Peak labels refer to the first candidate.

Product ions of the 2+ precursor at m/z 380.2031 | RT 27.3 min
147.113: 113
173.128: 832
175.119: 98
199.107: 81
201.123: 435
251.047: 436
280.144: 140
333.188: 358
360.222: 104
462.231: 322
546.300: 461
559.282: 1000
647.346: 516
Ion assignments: 175.119 is y1+; 333.188 is y3+; 462.231 is y4+; 559.282 is y5+; 280.144 is y5++; 201.123 is b2+; 173.128 is a2+
Putative peptide: SLPEASR, probability 99%
Theoretical neutral mass: 758.3923 Da | Matched intensity: 65% | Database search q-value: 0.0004 | From protein: DNA polymerase III subunit gamma/tau (dnaX, Q9KT51) | Protein positions: 305-311 | Taxon: Vibrio cholerae | Order taken from the database: S1-L2, A5-S6

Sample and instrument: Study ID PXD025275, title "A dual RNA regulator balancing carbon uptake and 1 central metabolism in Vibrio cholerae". Organism: Vibrio cholerae O1 biovar El Tor str. N16961. Sample details: material: cell lysate immunoprecipitate; genotype: wild type with SPA-tagged vcdP over-expression plasmid; treatment: anti-FLAG pull-down; medium: LB; time: mid-log phase. enzyme=trypsin. MS2 spectra: HCD, acquired on Q Exactive Plus.